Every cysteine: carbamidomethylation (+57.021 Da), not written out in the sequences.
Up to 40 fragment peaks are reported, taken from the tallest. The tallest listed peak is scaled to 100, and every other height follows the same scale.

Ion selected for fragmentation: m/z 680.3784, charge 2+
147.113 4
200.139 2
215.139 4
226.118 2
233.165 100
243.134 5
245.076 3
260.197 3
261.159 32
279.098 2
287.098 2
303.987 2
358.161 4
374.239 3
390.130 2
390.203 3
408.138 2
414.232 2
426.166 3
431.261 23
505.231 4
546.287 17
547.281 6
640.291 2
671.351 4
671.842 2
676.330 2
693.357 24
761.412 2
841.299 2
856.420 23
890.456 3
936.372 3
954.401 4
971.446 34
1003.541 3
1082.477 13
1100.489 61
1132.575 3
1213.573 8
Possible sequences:
1. ATALLEEVATSVR: probable
Formula: C58H102N16O21 | Monoisotopic mass: 1358.7405 Da | Error: +1.3 ppm | Intensity explained: 2% | Cleavages seen: 3 of 12 | Neutral mass: 1358.742 Da
Fragment matches:
* 1003.541 = y9
* 890.456 = y8
* 761.412 = y7
* 226.118 = b3-H2O
Likely co-fragmented peptide: FLEDYFDGNLK (2+, m/z 680.83): y1 147.113, y2 260.197, b2 261.159, y3 374.239, b3 390.203, y4 431.261, b4 505.231, y5 546.287, y6 693.357, y7 856.420, y8 971.446, y9 1100.489, y10 1213.573

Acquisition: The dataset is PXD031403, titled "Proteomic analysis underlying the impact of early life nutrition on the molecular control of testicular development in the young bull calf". Biological source: Bos taurus. Experimental condition: material: testes parenchyma. Digestion: trypsin. Mass spectrometer: Q Exactive. Fragmentation method: HCD.